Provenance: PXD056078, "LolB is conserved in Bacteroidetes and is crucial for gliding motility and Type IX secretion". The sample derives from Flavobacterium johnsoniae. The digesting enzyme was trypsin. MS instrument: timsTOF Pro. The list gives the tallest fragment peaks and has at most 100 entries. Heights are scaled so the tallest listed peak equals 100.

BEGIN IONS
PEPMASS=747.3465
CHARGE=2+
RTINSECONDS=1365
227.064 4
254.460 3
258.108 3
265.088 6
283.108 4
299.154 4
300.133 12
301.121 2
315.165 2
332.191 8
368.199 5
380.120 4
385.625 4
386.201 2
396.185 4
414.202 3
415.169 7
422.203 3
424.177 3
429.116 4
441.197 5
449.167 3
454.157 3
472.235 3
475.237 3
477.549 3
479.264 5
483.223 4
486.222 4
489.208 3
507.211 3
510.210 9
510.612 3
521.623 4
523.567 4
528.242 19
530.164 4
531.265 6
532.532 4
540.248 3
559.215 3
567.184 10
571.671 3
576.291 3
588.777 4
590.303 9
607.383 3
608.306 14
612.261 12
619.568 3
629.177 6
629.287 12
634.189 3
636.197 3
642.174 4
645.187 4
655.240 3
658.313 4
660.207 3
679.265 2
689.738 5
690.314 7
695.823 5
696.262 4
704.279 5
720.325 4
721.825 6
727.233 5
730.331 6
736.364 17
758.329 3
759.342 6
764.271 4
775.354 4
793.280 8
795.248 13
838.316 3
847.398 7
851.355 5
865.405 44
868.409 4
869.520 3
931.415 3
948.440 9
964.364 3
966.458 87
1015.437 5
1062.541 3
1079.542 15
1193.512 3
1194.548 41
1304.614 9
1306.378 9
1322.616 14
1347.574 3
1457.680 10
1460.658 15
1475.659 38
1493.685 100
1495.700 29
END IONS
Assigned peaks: {"y3 +NAK": 332.191, "y4 +F": 479.264, "y5 +E": 608.306, "y6 +Q": 736.364, "y7 +E": 865.405, "y8 +T": 966.458, "y9 +L": 1079.542, "y10 +D": 1194.548, "y11 +Q": 1322.616, "y12²⁺ +G": 690.314, "b3 +NGQ": 300.133, "b5 +DL": 528.242, "b6 +T": 629.287, "b7 +E": 758.329, "b9 +QE": 1015.437, "b12 +FNA": 1347.574, "y3-NH3": 315.165, "y5-H2O": 590.303, "y7-H2O": 847.398, "y8-H2O": 948.440, "y9-H2O²⁺": 531.265, "y10-H2O²⁺": 588.777, "y11-H2O": 1304.614, "b3-NH3": 283.108, "b6-NH3": 612.261, "prec": 1493.685, "internal EQ": 258.108, "internal GQDL": 414.202}
Plausible peptides:
#1 NGQDLTEQEFNAK (confident, 99%)
Calculated monoisotopic mass: 1492.6794 Da
Matched intensity: 56%
Protein: Glutamate synthase [NADPH] large chain (SAMN05444388_106100, A0A1M5PZL2)
Protein's organism: Flavobacterium johnsoniae
Neutral mass: 1492.678 Da